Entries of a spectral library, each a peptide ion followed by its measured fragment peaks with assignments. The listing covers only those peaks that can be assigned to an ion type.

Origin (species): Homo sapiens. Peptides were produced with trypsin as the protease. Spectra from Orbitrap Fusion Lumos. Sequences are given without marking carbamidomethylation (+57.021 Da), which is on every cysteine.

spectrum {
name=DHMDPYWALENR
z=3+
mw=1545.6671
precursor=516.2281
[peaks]
136.075, 36 (imm(Y))
158.092, 16 (y1-NH3)
159.091, 100 (imm(W))
175.118, 52 (y1)
253.093, 14 (b2)
289.162, 15 (y2)
418.204, 16 (y3)
499.162, 24 (b4)
531.292, 27 (y4)
596.213, 10 (b5)
602.324, 53 (y5)
759.283, 16 (b6)
788.401, 14 (y6)
}
Certainty: 0.99

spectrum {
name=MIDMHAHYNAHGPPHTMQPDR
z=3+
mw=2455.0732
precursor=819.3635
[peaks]
175.118, 94 (y1)
209.103, 21 (internal-HA)
217.136, 53 (a2)
360.158, 66 (b3)
387.200, 15 (y3)
539.760, 38 (y9++)
568.267, 26 (y10++)
646.303, 17 (y5)
699.293, 21 (b6)
747.350, 35 (y6)
879.402, 23 (y15++)
884.407, 22 (y7)
914.916, 21 (y16++)
981.456, 83 (y8)
1078.506, 57 (y9)
1113.459, 19 (b9)
1135.532, 100 (y10)
}
Certainty: 0.99